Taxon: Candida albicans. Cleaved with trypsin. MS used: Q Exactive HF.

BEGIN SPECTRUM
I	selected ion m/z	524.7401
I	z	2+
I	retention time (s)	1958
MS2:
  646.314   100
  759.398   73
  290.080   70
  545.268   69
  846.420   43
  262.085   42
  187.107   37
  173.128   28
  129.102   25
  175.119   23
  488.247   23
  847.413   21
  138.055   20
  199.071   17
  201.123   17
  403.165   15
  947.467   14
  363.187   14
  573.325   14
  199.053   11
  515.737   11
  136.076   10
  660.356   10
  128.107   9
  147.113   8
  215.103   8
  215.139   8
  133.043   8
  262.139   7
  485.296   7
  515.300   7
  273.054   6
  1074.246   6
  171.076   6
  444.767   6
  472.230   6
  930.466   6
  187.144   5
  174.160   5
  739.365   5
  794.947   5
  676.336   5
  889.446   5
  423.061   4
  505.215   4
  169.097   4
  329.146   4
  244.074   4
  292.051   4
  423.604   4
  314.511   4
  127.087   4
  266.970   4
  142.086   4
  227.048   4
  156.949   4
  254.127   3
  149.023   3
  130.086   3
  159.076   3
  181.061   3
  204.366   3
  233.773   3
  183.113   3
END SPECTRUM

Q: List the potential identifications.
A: C(cam)EITGPTDR (98%)

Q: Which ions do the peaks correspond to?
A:
133.043  a1
159.076  int TG
175.119  y1
187.144  int IT-CO
215.139  int IT
262.085  a2
290.080  b2
403.165  b3
488.247  y4
515.737  precursor-H2O²⁺
545.268  y5
646.314  y6
759.398  y7

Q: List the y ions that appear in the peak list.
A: y1, y4, y5, y6 and y7.

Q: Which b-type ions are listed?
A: b2 and b3.